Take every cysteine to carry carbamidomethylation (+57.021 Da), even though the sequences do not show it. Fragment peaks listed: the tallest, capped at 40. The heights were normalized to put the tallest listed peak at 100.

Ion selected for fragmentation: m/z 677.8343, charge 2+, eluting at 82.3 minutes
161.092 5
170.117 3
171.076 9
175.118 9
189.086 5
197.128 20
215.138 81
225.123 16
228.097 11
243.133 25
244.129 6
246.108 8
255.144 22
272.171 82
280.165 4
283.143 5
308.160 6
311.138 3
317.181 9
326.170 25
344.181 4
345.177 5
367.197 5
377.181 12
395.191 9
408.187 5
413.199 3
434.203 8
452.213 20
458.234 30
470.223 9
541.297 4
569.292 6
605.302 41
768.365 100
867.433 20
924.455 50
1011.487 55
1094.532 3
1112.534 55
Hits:
* ELTSGVYFGEPR	0.99
Calculated monoisotopic mass: 1353.6565 Da | Matched intensity: 87% | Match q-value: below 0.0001 | Source protein: 3-isopropylmalate dehydrogenase (leuB, Q5LWZ5) | Protein positions: 136-147 | Taxon: Ruegeria pomeroyi | Observed mass: 1353.654 Da | Order not shown by the fragments: E1-L2, G9-E10
Fragment ions: y1+ +R 175.118; y2+ +P 272.171; y4+ +GE 458.234; y5+ +F 605.302; y6+ +Y 768.365; y7+ +V 867.433; y8+ +G 924.455; y9+ +S 1011.487; y10+ +T 1112.534; b2+ +EL 243.133; b3+ +T 344.181; y2-NH3+ 255.144; y10-H2O+ 1094.532; b2-H2O+ 225.123; b3-H2O+ 326.170; b4-H2O+ 413.199; b5-H2O+ 470.223; b6-H2O+ 569.292; a2+ 215.138; int. TS-CO 161.092; int. TS-H2O 171.076; int. TS 189.086; int. TSG-H2O 228.097; int. SGV 244.129; int. TSG 246.108; int. YF-CO 283.143; int. YF 311.138; int. TSGV 345.177

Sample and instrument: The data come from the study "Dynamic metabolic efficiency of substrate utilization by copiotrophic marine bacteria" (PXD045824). The study covers Alteromonas macleodii and Ruegeria pomeroyi DSS-3. Sample conditions: strain: DSS-3; material: cells; medium: acetate. The proteins had been digested by trypsin. These spectra were measured on Orbitrap Fusion.